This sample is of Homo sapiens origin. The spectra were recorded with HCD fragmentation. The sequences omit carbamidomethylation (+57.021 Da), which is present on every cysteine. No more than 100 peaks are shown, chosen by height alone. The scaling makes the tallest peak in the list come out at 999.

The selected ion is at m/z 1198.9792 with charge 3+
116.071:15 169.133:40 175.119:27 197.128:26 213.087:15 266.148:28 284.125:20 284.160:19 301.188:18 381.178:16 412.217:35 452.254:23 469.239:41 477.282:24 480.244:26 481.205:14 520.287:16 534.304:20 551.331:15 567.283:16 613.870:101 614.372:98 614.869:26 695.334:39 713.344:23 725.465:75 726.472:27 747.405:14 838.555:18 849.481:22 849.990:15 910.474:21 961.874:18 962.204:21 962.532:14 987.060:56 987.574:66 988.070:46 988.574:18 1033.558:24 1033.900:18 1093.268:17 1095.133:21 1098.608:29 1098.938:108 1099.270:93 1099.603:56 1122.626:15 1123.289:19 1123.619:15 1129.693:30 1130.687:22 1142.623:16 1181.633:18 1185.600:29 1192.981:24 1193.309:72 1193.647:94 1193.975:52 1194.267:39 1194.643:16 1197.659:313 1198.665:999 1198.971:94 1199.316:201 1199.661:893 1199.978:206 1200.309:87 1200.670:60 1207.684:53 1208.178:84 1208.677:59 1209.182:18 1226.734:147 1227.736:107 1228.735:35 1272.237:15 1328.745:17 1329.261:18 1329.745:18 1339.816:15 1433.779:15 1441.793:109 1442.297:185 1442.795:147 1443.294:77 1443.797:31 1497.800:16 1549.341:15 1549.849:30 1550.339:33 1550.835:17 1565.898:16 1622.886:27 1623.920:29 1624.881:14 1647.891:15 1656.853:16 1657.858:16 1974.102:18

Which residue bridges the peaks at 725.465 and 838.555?
A difference of 113.090 is observed; it matches leucine or isoleucine (L/I), residue mass 113.084.

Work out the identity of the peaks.
int PV-CO 169.133
y(1) 175.119
int PV 197.128
b(2)-H2O 213.087
int PVS-H2O 266.148
b(3)-H2O 284.125
int PVS 284.160
b(4)-H2O 381.178
int PVSQ 412.217
int PENK 469.239
b(5)-H2O 480.244
b(6)-H2O 567.283
y(11)++ 613.870
y(11)++ isotope 614.372
y(11)++ 2nd isotope 614.869
b(7)-H2O 695.334
b(7) 713.344
y(6) 725.465
y(6) isotope 726.472
y(7) 838.555
y(19)++ 987.060
y(31)+++ 1098.608
y(31)+++ isotope 1098.938
y(31)+++ 2nd isotope 1099.270
y(31)+++ 3rd isotope 1099.603
y(10) 1129.693
y(10) isotope 1130.687
p-H2O+++ 1192.981
p-NH3+++ 1193.309
p-NH3+++ isotope 1193.647
p-NH3+++ 2nd isotope 1193.975
y(23)++ 1207.684
y(23)++ isotope 1208.178
y(23)++ 2nd isotope 1208.677
y(23)++ 3rd isotope 1209.182
y(11) 1226.734
y(11) isotope 1227.736
y(11) 2nd isotope 1228.735
y(25)++ 1328.745
y(12) 1339.816
y(27)++ 1441.793
y(27)++ isotope 1442.297
y(27)++ 2nd isotope 1442.795
y(27)++ 3rd isotope 1443.294
y(29)++ 1549.341
y(29)++ isotope 1549.849
y(29)++ 2nd isotope 1550.339
y(29)++ 3rd isotope 1550.835
y(14) 1565.898

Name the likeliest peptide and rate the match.
1. ETAPVSQPENKPESKPGPVGPELPPGHIPIQVIR, confident